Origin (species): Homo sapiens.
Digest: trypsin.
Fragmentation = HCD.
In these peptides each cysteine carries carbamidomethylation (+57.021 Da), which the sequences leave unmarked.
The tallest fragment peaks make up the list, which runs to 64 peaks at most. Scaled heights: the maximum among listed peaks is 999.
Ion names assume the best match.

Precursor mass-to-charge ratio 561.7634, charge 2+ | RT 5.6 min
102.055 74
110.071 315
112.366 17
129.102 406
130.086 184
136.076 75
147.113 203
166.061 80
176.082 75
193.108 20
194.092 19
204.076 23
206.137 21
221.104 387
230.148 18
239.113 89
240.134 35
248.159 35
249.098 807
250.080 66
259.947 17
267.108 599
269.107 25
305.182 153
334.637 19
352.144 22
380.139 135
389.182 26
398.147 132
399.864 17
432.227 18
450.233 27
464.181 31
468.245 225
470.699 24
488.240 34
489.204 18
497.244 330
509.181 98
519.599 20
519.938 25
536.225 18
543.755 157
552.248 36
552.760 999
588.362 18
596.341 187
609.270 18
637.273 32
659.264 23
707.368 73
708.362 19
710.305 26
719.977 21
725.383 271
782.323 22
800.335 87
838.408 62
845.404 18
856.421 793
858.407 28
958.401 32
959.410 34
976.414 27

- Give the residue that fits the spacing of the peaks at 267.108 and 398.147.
  The residue mass of methionine (M) is 131.040, which matches the gap of 131.039.

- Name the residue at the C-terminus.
  Residue: lysine (K).

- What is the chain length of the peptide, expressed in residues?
  It contains 9 residues.

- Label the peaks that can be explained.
  p-H2O++ 552.760 | b2-H2O+ 249.098 | y7+ 856.421 | b2+ 267.108 | y1-H2O+ 129.102 | y8++ 497.244 | H immonium 110.071 | y6+ 725.383 | y4+ 468.245 | y1+ 147.113 | y5+ 596.341 | y1-NH3+ 130.086 | y3+ 305.182 | b3-H2O+ 380.139 | b3+ 398.147 | b4-H2O+ 509.181 | a2+ 239.113 | b6-H2O+ 800.335 | Y immonium 136.076 | a1+ 102.055 | y6-H2O+ 707.368 | y7-H2O+ 838.408 | int(MEKY) 552.248 | y2+ 248.159 | b8-H2O+ isotope 959.410 | y8-H2O++ 488.240 | b5-H2O+ 637.273 | b8-H2O+ 958.401 | y4-H2O+ 450.233 | b8+ 976.414 | int(MEK) 389.182 | int(HM) 269.107 | y6-NH3+ 708.362 | y2-H2O+ 230.148

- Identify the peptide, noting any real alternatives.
  EHMEKYGTK [90%]

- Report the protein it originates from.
  Sterol carrier protein 2 (SCP2, P22307), residues 169 to 177.

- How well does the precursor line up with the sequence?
  The m/z calculates to 561.7660, so the error is -4.7 ppm.

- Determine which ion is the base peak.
  The peak at m/z 552.760 is assigned to p-H2O++, which represents the whole peptide after loss of water.